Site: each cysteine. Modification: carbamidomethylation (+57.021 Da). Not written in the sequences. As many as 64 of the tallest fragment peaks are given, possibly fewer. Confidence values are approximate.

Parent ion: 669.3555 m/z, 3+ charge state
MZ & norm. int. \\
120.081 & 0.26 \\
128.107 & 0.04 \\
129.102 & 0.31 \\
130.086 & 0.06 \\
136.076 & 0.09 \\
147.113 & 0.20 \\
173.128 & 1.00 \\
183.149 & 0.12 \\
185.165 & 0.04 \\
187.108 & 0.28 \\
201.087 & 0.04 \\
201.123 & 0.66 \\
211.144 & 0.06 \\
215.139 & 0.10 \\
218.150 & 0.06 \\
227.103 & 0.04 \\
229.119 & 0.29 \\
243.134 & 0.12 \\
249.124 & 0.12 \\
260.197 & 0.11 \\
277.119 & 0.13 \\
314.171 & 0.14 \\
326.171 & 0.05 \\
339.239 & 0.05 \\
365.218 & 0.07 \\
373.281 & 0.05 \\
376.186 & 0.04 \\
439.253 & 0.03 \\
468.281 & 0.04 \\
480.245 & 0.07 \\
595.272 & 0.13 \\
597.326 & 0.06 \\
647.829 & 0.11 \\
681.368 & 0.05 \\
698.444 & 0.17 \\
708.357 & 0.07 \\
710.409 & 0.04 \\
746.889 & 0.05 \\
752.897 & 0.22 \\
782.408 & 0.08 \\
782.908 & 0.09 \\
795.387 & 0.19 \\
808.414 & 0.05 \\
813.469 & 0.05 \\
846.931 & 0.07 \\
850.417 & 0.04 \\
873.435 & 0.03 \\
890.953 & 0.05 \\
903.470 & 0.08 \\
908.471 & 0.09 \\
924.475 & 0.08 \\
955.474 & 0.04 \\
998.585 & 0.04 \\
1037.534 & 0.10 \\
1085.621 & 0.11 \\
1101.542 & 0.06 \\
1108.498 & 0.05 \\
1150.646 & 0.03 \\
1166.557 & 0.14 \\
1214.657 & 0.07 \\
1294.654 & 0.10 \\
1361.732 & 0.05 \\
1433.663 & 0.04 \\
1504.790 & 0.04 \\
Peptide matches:
1) TVIEAMFESGKDPEVIIK, 99%
Molecular formula: C90H148N20O29S | Calculated mass: 2005.0442 Da | Precursor error: +0.2 ppm | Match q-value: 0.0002 | Neutral mass: 2005.045 Da
Marked peaks: 120.081 is Imm-F | 129.102 is y1-H2O | 130.086 is y1-NH3 | 147.113 is y1 | 173.128 is a2 | 201.087 is int(EA) | 201.123 is b2 | 215.139 is int(IE-CO) | 227.103 is int(PE) | 243.134 is int(IE) | 249.124 is int(FE-CO) | 260.197 is y2 | 277.119 is int(FE) | 314.171 is int(IEA) | 326.171 is int(PEV) | 373.281 is y3 | 439.253 is int(PEVI) | 681.368 is y12(2+) | 698.444 is y6 | 746.889 is y13(2+) | 782.408 is y14(2+) | 782.908 is y14(2+) M+1 | 813.469 is y7 | 846.931 is y15(2+) | 903.470 is y16(2+) | 998.585 is y9 | 1085.621 is y10 | 1214.657 is y11 | 1361.732 is y12
Likely co-fragmented peptide: VEFEPIKEEISIDDFAK/3 at m/z 670.34, with 218.150 is y2 | 229.119 is b2 | 365.218 is y3 | 376.186 is b3 | 480.245 is y4 | 595.272 is y5 | 708.357 is y6 | 795.387 is y7 | 908.471 is y8 | 1101.542 is b9 | 1166.557 is y10 | 1294.654 is y11 | 1504.790 is y13

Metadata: Enzyme: trypsin. These are HCD spectra acquired on Orbitrap Exploris 480.